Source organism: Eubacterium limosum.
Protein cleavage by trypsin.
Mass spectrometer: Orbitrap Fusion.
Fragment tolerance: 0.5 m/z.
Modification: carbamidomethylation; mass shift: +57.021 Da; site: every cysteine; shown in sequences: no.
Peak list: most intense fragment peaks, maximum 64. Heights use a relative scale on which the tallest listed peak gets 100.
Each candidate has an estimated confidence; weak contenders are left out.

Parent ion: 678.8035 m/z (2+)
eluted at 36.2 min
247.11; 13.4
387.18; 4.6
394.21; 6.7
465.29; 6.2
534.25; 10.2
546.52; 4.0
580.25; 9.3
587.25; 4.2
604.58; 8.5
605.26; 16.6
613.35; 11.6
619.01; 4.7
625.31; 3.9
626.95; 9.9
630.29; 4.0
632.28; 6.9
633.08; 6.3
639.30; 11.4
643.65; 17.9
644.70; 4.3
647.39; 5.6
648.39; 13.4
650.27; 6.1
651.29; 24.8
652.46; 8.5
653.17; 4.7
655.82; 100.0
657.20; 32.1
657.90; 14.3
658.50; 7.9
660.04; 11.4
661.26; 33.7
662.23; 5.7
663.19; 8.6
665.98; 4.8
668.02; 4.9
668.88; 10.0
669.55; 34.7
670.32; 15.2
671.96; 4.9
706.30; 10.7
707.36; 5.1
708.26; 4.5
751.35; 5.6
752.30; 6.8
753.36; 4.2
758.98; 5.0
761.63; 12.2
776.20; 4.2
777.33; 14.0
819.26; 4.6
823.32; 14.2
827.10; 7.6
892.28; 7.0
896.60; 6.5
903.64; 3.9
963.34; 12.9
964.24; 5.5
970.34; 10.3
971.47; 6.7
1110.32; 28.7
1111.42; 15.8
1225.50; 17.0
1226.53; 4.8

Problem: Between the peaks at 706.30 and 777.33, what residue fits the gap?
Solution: They sit 71.03 apart, and that matches alanine (A) (residue mass 71.04).

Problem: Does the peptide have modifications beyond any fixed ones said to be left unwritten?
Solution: Yes. The peptide carries the following: oxidation on M5.

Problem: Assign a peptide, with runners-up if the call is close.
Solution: DTAVM[+15.9949]ATADAFDL
ID confidence: 90%
Next best: DTAVMSTADAFDL (prob. 10%)
Different peptides fit this precursor.

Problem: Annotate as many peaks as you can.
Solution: 247.11 (y2); 394.21 (y3); 465.29 (y4); 580.25 (y5); 651.29 (y6); 752.30 (y7); 823.32 (y8); 970.34 (y9); 387.18 (b4); 534.25 (b5); 605.26 (b6); 706.30 (b7); 777.33 (b8); 892.28 (b9); 963.34 (b10); 1110.32 (b11); 1225.50 (b12); 587.25 (b6-H2O); 669.55 (precursor-H2O^2); 652.46 (y6 iso1); 707.36 (b7 iso1); 753.36 (y7 iso1); 964.24 (b10 iso1); 971.47 (y9 iso1); 1111.42 (b11 iso1); 1226.53 (b12 iso1)

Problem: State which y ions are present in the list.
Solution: y2, y3, y4, y5, y6, y7, y8 and y9.

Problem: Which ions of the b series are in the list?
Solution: b4, b5, b6, b7, b8, b9, b10, b11 and b12.